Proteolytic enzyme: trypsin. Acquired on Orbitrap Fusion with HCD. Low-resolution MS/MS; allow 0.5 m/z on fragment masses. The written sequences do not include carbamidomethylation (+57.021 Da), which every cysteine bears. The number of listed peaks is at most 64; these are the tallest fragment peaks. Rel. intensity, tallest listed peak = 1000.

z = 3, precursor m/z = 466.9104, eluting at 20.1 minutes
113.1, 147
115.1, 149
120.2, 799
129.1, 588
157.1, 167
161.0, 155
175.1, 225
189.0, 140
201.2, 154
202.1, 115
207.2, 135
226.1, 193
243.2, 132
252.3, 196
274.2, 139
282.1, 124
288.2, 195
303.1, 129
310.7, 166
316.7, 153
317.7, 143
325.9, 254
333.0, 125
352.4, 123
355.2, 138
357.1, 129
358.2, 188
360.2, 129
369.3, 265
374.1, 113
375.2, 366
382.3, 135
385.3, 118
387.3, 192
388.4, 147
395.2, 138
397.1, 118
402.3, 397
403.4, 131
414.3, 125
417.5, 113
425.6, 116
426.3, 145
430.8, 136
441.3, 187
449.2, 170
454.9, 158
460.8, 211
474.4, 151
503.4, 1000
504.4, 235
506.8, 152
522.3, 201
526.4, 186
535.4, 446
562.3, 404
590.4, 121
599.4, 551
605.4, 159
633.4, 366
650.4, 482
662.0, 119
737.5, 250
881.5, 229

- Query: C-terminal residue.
  Lysine, K.

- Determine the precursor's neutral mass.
  Evaluating 3 × (m/z − 1.00728) gives 1397.709 Da.

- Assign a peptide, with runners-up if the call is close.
  SNKGMGSSFTVRK, probability 99%

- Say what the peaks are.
  120.2 (imm(F)) | 129.1 (y1-H2O) | 288.2 (b6++) | 303.1 (y2) | 325.9 (y5++) | 369.3 (y6++ or b4-H2O) | 375.2 (b8++) | 385.3 (y3-NH3) | 402.3 (y3) | 403.4 (y3 isotope) | 441.3 (y8++) | 503.4 (y4) | 504.4 (y4 isotope) | 506.8 (y9++) | 535.4 (y10++) | 599.4 (y11++) | 633.4 (y5-NH3) | 650.4 (y5) | 737.5 (y6) | 881.5 (y8)

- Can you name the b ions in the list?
  b6 and b8.

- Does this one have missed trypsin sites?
  Uncut after K3 and R12; total 2.

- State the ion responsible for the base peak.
  The ion at m/z 503.4 is y4, corresponding to the last 4 residues (TVRK), charge 1+.

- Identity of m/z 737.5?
  It is y6 at m/z 737.5: the last 6 residues (SFTVRK), charge 1+.